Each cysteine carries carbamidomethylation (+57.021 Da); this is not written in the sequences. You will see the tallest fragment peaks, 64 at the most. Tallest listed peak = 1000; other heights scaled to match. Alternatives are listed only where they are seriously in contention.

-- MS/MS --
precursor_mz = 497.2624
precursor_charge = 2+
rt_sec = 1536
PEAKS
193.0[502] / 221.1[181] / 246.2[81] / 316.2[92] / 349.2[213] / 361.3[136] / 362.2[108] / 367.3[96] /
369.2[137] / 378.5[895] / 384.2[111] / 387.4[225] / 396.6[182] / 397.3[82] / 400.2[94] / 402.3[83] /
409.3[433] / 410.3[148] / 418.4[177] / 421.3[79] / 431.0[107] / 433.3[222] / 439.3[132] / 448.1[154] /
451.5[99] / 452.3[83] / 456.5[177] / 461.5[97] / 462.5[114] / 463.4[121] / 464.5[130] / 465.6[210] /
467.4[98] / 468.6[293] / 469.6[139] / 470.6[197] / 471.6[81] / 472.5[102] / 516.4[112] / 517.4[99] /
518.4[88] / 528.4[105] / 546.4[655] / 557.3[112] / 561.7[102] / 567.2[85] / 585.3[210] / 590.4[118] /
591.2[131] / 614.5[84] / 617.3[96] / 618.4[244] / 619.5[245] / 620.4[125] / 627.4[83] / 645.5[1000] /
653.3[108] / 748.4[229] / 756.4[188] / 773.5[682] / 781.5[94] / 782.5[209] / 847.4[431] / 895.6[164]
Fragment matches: 246.2: y2 +VK; 409.3: y3 +Y; 546.4: y4 +H; 645.5: y5 +V; 773.5: y6 +Q; 387.4: y6 2+; 221.1: b2 +GY; 349.2: b3 +Q; 585.3: b5 +VH; 748.4: b6 +Y; 847.4: b7 +V; 756.4: y6-NH3; 193.0: a2; 410.3: y3 iso1
Leading candidate: GYQVHYVK
Probability: 0.99
Close rivals: n/a
Chemical formula: C47H68N12O12 | Calculated monoisotopic mass: 992.5080 Da | Precursor mass error: +2.3 ppm | Matched intensity: 42% | Bonds covered: 6 of 7 | Observed mass: 992.510 Da | Residues whose order the peaks leave open: G1-Y2

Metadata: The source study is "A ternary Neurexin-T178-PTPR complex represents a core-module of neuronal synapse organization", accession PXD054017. Species in the dataset: Mus musculus and Rattus norvegicus. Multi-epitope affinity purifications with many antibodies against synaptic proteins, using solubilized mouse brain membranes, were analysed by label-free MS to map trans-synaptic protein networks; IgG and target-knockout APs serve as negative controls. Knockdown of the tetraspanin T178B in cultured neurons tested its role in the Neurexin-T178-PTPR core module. Sample conditions: material: brain membrane fraction; treatment: affinity purification with anti-NRX1-3; method: Orbitrap Elite, CID top10. Digestion was done with trypsin. The technique used to fragment the peptides was CID. Expect fragment mass errors of up to 0.5 m/z.